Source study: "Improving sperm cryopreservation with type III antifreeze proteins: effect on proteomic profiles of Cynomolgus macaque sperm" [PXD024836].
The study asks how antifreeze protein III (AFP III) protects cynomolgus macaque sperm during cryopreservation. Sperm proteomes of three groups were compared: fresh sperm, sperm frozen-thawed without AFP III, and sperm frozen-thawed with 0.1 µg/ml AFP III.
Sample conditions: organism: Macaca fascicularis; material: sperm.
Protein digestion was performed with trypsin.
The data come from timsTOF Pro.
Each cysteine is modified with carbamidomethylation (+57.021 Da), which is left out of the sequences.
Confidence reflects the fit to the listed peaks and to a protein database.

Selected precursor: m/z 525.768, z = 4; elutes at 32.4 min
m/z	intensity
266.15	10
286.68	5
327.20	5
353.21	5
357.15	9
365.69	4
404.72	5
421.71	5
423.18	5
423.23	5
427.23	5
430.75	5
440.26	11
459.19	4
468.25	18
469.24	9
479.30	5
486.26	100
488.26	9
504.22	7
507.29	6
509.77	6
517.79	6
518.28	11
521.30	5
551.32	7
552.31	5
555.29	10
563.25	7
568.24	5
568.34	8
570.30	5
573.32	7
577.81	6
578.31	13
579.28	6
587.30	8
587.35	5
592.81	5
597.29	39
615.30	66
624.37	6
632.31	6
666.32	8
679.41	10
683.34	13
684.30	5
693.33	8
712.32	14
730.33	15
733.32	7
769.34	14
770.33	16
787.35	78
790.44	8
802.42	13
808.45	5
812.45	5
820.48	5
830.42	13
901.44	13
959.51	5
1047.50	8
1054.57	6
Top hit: no reliable match